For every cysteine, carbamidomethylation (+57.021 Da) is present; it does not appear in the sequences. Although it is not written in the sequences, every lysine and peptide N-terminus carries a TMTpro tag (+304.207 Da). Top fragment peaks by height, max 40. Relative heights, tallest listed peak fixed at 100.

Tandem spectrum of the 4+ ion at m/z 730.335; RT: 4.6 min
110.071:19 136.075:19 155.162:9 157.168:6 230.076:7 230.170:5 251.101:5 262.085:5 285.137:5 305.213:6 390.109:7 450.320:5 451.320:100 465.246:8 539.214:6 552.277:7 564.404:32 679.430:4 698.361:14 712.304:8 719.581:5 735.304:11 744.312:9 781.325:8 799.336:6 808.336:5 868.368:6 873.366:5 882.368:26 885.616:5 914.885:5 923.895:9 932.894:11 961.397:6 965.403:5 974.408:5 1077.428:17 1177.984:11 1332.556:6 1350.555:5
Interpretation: CSCSYDATTHFETTCNDIK
Assignment confidence: firm, 99%
Next best: none found
Mods: only the fixed ones
Elemental formula: C109[13C]14H190N28[15N]4O43S3
Share of listed intensity explained: 79%
Cleavages seen: 12 of 18
Source protein: Rab GDP dissociation inhibitor alpha (GDI1, P31150)
Location: 400-418
Species: Homo sapiens
Specificity: one end was not made by the enzyme
Annotated peaks: 110.071 (immonium H); 136.075 (immonium Y); 230.076 (internal-ND); 251.101 (internal-SY); 262.085 (internal-TC); 285.137 (internal-HF); 305.213 (cleaved tag); 390.109 (internal-CND); 451.320 (y1); 465.246 (b1); 552.277 (b2); 564.404 (y2); 679.430 (y3); 712.304 (b3); 735.304 (b10-H2O^2); 744.312 (b10^2); 781.325 (b4-H2O); 799.336 (b4); 873.366 (b12-H2O^2); 882.368 (b12^2); 923.895 (b13-H2O^2); 932.894 (b13^2); 974.408 (b14-H2O^2); 1077.428 (b6); 1332.556 (b9-H2O); 1350.555 (b9)

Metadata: Species sampled: Homo sapiens. The sample: run type: fraction series; material: spinal cord tissue; extract: high-pH reversed-phase peptide fraction; fraction: 58. Proteins were cut into peptides with trypsin. Fragment spectra were generated by HCD and measured on Orbitrap Astral.